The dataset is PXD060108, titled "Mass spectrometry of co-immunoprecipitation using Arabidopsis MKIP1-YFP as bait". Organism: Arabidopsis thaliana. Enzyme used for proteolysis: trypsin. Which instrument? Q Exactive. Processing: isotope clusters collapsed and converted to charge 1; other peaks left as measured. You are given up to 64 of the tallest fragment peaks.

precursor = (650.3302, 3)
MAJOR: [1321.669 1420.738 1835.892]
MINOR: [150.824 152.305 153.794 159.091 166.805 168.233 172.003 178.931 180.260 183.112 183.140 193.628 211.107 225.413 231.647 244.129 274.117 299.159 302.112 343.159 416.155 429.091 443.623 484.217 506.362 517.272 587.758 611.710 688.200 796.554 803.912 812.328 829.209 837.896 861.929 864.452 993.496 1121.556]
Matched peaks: y7 at 864.452; y8 at 993.496; y9 at 1121.556; y11 at 1321.669; y12 at 1420.738; y13^2 at 803.912; y15 at 1835.892; b3 at 343.159; y2-17 at 244.129; b2-17 at 211.107; int DW-28 at 274.117; int DW at 302.112; int NDW at 416.155; imm W at 159.091
Ranking:
1. INDWVSLQENFDKVNK, 90%
Monoisotopic mass: 1947.9690 Da; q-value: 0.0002; Order not fixed by the main ion series: N2-D3, S6-L7, N10-K16